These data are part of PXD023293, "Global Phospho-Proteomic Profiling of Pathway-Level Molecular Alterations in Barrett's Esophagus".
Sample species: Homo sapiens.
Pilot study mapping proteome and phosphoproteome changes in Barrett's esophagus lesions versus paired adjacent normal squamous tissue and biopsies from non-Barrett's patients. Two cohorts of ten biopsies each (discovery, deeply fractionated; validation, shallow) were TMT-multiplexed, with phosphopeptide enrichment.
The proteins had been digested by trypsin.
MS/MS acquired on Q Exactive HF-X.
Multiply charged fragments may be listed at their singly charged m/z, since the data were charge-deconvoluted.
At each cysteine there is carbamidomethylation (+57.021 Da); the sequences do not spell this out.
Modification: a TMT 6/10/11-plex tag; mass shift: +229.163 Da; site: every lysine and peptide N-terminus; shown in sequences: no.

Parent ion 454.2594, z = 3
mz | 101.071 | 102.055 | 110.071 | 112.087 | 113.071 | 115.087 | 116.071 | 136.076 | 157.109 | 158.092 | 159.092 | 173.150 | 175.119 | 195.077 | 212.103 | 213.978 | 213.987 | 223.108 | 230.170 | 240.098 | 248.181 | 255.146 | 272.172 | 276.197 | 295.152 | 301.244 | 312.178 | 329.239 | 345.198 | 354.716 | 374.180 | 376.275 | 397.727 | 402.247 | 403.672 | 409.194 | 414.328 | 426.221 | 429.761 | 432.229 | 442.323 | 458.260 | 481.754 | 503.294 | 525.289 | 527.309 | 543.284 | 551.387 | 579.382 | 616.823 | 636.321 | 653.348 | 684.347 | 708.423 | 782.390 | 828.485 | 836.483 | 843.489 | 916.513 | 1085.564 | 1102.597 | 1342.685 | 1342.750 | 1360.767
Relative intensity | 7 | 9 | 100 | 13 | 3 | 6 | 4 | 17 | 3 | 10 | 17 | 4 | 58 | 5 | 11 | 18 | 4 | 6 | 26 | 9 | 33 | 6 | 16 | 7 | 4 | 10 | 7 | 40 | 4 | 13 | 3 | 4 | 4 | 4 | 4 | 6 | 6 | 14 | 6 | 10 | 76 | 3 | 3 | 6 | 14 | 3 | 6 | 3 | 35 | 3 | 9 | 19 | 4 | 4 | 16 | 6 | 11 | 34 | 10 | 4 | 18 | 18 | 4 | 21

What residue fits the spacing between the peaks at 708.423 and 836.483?
The residue mass of glutamine (Q) is 128.059, which matches the gap of 128.060.

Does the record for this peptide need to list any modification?
The answer is no.

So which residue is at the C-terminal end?
R (arginine).

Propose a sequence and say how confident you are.
VIHEQVNHR
Conf.: 0.99

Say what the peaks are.
mz,ion
101.071,imm(Q)
102.055,imm(E)
110.071,imm(H)
112.087,imm(R-NH3)
157.109,y1-H2O
158.092,y1-NH3
175.119,y1
230.170,whole tag
295.152,y2-NH3
301.244,a1
312.178,y2
329.239,b1
354.716,b4++
409.194,y3-NH3
414.328,a2
426.221,y3
442.323,b2
525.289,y4
551.387,a3
579.382,b3
636.321,y5-NH3
653.348,y5
708.423,b4
782.390,y6
836.483,b5
1360.767,prec